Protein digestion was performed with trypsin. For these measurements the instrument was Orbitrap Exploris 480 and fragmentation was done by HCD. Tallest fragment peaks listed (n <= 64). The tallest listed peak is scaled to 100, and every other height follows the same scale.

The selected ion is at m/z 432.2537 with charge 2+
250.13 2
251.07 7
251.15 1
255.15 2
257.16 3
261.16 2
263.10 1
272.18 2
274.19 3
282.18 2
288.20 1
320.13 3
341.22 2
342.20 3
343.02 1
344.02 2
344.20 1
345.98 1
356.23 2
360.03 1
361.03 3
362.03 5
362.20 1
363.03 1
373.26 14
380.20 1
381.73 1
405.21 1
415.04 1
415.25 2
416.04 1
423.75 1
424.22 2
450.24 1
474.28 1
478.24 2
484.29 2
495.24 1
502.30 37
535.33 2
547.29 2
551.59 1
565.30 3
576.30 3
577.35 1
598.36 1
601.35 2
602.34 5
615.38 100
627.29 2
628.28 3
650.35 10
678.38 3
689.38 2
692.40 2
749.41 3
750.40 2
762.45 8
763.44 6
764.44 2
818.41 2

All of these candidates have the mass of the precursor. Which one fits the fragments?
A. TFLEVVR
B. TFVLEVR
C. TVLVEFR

Answer A: TFLEVVR. Counting the matched b and y ions gives 8 for A, 5 for B and 3 for C.

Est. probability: 0.99
Labelled peaks: y2 +VR (274.19), y3 +V (373.26), y4 +E (502.30), y5 +L (615.38), y6 +F (762.45), y6(2+) (381.73), b3 +TFL (362.20), b6 +EVV (689.38), y2-NH3 (257.16), y3-NH3 (356.23), y4-H2O (484.29), y5-NH3 (598.36), b3-H2O (344.20), int FL (261.16), int LEV (342.20)